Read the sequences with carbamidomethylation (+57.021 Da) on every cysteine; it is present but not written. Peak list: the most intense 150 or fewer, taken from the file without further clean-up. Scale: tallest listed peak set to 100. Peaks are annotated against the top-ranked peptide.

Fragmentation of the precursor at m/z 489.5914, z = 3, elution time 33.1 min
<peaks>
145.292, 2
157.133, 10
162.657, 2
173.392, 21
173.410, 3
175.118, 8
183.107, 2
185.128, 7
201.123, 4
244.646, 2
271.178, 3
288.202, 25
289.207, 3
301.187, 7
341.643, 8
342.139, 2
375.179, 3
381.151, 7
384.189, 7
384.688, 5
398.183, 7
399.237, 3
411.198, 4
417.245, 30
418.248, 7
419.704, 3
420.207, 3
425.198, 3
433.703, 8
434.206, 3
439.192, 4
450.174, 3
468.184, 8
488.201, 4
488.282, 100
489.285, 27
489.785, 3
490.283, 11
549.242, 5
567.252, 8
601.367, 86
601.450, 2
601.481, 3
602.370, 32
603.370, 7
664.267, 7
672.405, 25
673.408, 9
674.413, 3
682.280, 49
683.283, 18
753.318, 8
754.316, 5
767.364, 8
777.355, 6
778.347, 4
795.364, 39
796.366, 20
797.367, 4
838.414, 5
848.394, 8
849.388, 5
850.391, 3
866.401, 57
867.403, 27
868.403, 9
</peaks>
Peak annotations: {"601.367": "y5", "866.401": "b8", "682.280": "b6", "795.364": "b7", "602.370": "y5 iso1", "417.245": "y3", "867.403": "b8 iso1", "672.405": "y6", "288.202": "y2", "796.366": "b7 iso1", "683.283": "b6 iso1", "157.133": "internal LA-CO", "673.408": "y6 iso1", "868.403": "b8 iso2", "468.184": "b4", "433.703": "b8++", "767.364": "a7", "848.394": "b8-H2O", "567.252": "b5", "175.118": "y1", "341.643": "b6++", "301.187": "y5++", "603.370": "y5 iso2", "418.248": "y3 iso1", "185.128": "internal LA", "381.151": "b3", "398.183": "b7++", "664.267": "b6-H2O", "777.355": "b7-H2O", "549.242": "b5-H2O", "797.367": "b7 iso2", "439.192": "internal HSVD", "271.178": "y2-NH3", "289.207": "y2 iso1", "450.174": "b4-H2O", "399.237": "y3-H2O", "674.413": "y6 iso2", "434.206": "b8++ iso1", "244.646": "y4++"}
Matches:
- DQHSVDLALAELR (high, 99%)
PTMs: none; Monoisotopic mass: 1465.7525 Da; Precursor mass error: -0.1 ppm; Cleavages seen: 10 of 12; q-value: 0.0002; Protein: Methylmalonyl-CoA mutase (scpA1, A0A0D8FXW3); Protein positions: 471-483; Protein's organism: Ferrimicrobium acidiphilum

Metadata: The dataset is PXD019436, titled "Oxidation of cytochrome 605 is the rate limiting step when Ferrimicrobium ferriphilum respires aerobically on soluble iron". The sample analysed here came from Ferrimicrobium acidiphilum DSM 19497. Recorded for this sample: run type: fraction series; strain: DSM 19497; material: cells; fraction: basic reverse phase fraction 07. Protease for the digest: trypsin. Acquisition details: instrument Orbitrap Fusion, fragmentation HCD.